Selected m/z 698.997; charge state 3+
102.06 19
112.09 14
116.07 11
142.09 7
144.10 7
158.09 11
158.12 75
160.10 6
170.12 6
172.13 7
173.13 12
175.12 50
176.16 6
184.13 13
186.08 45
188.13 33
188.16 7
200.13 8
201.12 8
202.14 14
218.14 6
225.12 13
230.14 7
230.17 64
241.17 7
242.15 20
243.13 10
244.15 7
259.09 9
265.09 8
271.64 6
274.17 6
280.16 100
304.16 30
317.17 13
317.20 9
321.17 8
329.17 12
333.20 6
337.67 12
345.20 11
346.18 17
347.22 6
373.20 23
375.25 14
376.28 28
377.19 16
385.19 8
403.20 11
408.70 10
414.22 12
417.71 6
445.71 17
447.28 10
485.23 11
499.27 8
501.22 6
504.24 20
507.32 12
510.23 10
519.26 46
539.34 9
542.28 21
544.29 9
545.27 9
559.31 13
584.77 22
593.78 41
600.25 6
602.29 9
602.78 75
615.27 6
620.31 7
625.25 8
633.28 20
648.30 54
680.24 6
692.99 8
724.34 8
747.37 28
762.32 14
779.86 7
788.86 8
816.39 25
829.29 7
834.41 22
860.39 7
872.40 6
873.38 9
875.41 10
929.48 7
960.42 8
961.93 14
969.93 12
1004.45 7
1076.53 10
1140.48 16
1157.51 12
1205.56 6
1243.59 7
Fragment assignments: 102.06 (imm. E); 112.09 (imm. R-NH3); 158.09 (y1-NH3+); 175.12 (y1+); 230.17 (intact tag); 243.13 (y4-NH3++); 271.64 (y5-NH3++); 280.16 (y5++); 317.20 (b1+); 337.67 (y6++); 346.18 (y3+); 385.19 (internal GRGN); 445.71 (y8++); 501.22 (y9-H2O++); 510.23 (y9++); 519.26 (b3+); 542.28 (y5-NH3+); 559.31 (y5+); 620.31 (a4+); 648.30 (b4+); 692.99 (parent-H2O+++); 724.34 (y13++); 747.37 (b5+); 779.86 (y14-H2O++); 788.86 (y14++); 816.39 (b6-H2O+); 834.41 (b6+); 872.40 (y8-H2O+); 873.38 (y8-NH3+); 875.41 (b14++); 929.48 (b7-H2O+); 1076.53 (b8+)
Top hit: (tmt)-SSDEVSLEESEDGRGNR (99%)
Mods: a TMT 6/10/11-plex tag on the N-terminus
Bond coverage: 11 of 16
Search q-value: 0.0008
Source protein: FERM, ARHGEF and pleckstrin domain-containing protein 2 (Farp2, Q91VS8)
Residues the ladder does not order: S2-D3, L7-E8, S10-E11, G13-R14, G15-N16

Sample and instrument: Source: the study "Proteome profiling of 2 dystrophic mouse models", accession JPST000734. The sample originates from Mus musculus. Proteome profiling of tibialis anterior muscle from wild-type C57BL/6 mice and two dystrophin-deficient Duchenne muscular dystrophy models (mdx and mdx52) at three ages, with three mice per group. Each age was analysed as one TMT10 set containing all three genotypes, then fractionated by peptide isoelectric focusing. Recorded for this sample: strain: C57BL/6 background; material: tibialis anterior muscle; health: mixed: healthy and Duchenne muscular dystrophy models; multiplexed genotypes: wild type, mdx, mdx52 (3 mice each); fraction: IEF fraction 18. Enzyme used for proteolysis: trypsin. The measurements used Q Exactive as the mass spectrometer and HCD for fragmentation.